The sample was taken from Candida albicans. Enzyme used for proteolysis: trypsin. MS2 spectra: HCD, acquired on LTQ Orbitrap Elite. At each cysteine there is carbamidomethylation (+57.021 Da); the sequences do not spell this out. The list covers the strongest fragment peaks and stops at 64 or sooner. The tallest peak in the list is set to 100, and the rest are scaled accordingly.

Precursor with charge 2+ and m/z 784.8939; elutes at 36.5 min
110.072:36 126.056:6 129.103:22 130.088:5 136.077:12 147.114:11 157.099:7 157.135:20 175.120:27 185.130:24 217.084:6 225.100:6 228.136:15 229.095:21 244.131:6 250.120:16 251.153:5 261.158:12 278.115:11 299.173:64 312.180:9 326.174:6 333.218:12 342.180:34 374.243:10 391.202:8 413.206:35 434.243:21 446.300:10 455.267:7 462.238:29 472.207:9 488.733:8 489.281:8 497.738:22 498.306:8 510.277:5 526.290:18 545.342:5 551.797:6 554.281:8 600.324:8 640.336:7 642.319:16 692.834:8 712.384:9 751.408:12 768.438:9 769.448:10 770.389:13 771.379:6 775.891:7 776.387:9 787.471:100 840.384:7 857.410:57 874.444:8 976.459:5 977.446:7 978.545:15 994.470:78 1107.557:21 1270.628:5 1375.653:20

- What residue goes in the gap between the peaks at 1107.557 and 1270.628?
  The gap equals 163.071 and corresponds to tyrosine (Y), which has a residue mass of 163.063.

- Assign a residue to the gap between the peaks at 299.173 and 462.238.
  Observed difference: 163.065. Matching residue: tyrosine (Y). Residue mass: 163.063.

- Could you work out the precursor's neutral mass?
  In daltons, 1567.773, from (m/z − 1.00728) × 2.

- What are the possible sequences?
  ALNYIHSQGICHR
Conf.: 99%
Other candidates: none close

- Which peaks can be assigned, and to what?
  175.12 [y_1], 312.18 [y_2], 472.21 [y_3], 642.32 [y_5], 857.41 [y_7], 994.47 [y_8], 497.74 [y_8 2+], 1107.56 [y_9], 554.28 [y_9 2+], 1270.63 [y_10], 692.83 [y_11 2+], 185.13 [b_2], 299.17 [b_3], 462.24 [b_4], 712.38 [b_6], 840.38 [y_7-NH3], 976.46 [y_8-H2O], 977.45 [y_8-NH3], 488.73 [y_8-H2O 2+], 391.20 [b_7-H2O 2+], 157.14 [a_2], 434.24 [a_4], 775.89 [parent-H2O 2+], 776.39 [parent-NH3 2+], 225.10 [HS internal], 228.14 [LN internal], 250.12 [NY-CO internal], 251.15 [IH internal], 278.12 [NY internal], 110.07 [H immonium], 136.08 [Y immonium]

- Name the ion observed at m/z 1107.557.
  m/z 1107.557 is labelled y_9, which refers to the last 9 residues (IHSQGICHR), charge 1+.

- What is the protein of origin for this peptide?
  Protein kinase domain-containing protein (RIM111, A0A1D8PH46), residues 424 to 436; number of other genes with the same peptide: 1.